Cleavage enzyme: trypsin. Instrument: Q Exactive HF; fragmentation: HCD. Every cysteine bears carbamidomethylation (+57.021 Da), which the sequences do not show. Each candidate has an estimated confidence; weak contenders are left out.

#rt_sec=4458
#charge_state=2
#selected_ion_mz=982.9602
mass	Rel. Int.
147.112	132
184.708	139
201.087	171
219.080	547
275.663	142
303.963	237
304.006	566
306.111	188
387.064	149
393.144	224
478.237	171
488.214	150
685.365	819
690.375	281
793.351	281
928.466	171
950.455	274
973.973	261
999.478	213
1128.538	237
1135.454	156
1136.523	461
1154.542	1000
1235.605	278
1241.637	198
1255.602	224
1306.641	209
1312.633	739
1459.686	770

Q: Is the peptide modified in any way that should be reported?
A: Yes; oxidation on M1.

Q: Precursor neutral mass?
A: Neutral mass = 2 × (m/z − 1.00728) = 1963.906 Da.

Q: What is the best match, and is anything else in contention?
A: {"M(ox)ASSIFGTPEENPPSWAK": 0.99}

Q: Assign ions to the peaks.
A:
| m/z | ion |
|---|---|
| 147.112 | y1 |
| 685.365 | y6 |
| 928.466 | y8 |
| 1154.542 | y10 |
| 1255.602 | y11 |
| 1312.633 | y12 |
| 1459.686 | y13 |
| 219.080 | b2 |
| 306.111 | b3 |
| 393.144 | b4 |
| 1136.523 | y10-H2O |
| 488.214 | b5-H2O |
| 793.351 | b8-H2O |

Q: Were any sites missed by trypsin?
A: Missed sites: 0.